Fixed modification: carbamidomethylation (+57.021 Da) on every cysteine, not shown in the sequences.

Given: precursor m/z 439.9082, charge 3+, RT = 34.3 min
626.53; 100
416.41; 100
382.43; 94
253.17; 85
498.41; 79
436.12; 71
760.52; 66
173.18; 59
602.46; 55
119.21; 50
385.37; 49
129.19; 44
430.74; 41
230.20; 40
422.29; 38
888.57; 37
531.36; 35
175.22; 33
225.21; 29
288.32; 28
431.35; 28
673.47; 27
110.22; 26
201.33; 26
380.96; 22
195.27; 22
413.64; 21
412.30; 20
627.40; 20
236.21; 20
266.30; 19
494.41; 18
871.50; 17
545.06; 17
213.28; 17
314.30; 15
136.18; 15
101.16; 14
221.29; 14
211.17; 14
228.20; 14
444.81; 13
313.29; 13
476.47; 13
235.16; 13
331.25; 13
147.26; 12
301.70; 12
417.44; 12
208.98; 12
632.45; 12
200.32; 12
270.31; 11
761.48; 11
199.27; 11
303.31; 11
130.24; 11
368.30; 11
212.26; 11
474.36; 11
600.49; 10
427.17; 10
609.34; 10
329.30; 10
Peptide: TQTVQSAADIRK (confident, 99%)
Molecular formula: C54H96N18O20
Precursor mass error: -1.6 ppm
Cleavages seen: 10 of 11
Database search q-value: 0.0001
Annotation: 416.41 y3, 760.52 y7, 602.46 y5, 385.37 b8-H2O 2+, 129.19 y1-H2O, 230.20 b2, 888.57 y8, 531.36 y4, 673.47 y6, 380.96 y7 2+, 412.30 b4-H2O, 266.30 y4 2+, 494.41 y9 2+, 871.50 y8-NH3, 545.06 y10 2+, 314.30 b6-H2O 2+ or b3-NH3, 444.81 y8 2+, 331.25 b3, 147.26 y1, 417.44 y3 isotope, 208.98 y3 2+, 761.48 y7 isotope, 303.31 y2

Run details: Sample conditions: organism: Salmonella enterica serovar Typhimurium; material: cells; medium: M9CA medium with glucose. Digested with trypsin. Acquisition was done on Orbitrap Fusion Lumos. Fragment m/z values are accurate only to about 0.5.